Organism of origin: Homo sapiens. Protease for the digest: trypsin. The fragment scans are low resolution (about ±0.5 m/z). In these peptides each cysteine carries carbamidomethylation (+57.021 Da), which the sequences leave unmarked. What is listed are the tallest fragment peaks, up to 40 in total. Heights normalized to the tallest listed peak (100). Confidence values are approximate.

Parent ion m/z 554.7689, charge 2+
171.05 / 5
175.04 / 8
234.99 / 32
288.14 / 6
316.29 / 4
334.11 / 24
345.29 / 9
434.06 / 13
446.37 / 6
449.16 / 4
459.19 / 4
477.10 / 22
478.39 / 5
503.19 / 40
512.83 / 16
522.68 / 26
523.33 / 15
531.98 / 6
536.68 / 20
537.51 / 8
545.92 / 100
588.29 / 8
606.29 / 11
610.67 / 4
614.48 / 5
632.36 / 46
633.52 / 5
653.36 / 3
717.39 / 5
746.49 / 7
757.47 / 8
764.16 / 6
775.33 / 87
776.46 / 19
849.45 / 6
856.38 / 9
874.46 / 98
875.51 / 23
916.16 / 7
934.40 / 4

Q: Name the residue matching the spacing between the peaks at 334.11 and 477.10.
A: Measured gap 142.99 versus residue mass 143.06: a match to glutamate (E) with methylation.

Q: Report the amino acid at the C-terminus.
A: R, arginine.

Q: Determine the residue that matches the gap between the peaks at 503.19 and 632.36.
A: Between the peaks lies a gap of 129.17, matching glutamate (E), for which the residue mass is 129.04.

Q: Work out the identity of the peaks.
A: 175.04: y1, 288.14: y2, 345.29: y3, 446.37: y4, 503.19: y5, 632.36: y6, 775.33: y7, 874.46: y8, 234.99: b2, 334.11: b3, 477.10: b4, 606.29: b5, 764.16: b7, 934.40: b9, 614.48: y6-H2O, 757.47: y7-H2O, 856.38: y8-H2O, 316.29: b3-H2O, 459.19: b4-H2O, 588.29: b5-H2O, 449.16: a4, 545.92: precursor-H2O++, 633.52: y6 isotope, 776.46: y7 isotope, 875.51: y8 isotope

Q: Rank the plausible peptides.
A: SM(+15.99)VE(+14.02)EGTGLR (probable, 90%)

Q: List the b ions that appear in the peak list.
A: b2, b3, b4, b5, b7 and b9.

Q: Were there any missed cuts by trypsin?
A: No site was missed.

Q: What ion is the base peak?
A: The ion precursor-H2O++ gives the peak at m/z 545.92; it corresponds to the whole peptide after loss of water.

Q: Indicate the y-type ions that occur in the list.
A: y1, y2, y3, y4, y5, y6, y7 and y8.